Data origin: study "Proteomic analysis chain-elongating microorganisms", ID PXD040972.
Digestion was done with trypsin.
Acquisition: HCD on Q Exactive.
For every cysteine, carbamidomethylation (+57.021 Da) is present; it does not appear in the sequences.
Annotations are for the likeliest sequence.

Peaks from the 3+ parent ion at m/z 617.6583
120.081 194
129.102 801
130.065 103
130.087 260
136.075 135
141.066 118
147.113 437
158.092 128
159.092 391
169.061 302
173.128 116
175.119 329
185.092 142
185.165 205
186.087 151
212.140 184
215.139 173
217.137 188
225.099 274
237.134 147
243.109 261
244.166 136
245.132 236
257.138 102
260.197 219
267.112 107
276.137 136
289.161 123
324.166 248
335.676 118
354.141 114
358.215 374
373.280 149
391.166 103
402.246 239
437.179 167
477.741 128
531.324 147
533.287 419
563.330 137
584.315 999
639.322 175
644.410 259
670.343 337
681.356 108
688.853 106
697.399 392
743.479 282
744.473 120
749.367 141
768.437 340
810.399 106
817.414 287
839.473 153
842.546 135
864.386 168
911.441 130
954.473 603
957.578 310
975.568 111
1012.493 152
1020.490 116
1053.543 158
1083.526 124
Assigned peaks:
y1: 147.11
y5: 681.36
y6: 810.40
y7: 911.44
y8: 1012.49
y9: 1083.53
b5: 584.32
b6: 697.40
b7: 768.44
b8: 839.47
y1-18: 129.10
y1-17: 130.09
b2-17^2: 120.08
immonium Y: 136.08
First choice: RVNVDIAATTEENYKK (confidence 0.99)
Mass error: -0.2 ppm
Backbone bonds with an ion: 8 of 15
Residues whose order the peaks leave open: R1-D5, E12-K15
Looks chimeric with: EGGQTVSHVHFHMLGGR (3+), giving y1 175.12, y3 289.16, y4 402.25, y5 533.29, y6 670.34, y7 817.41, y8 954.47, y9 1053.54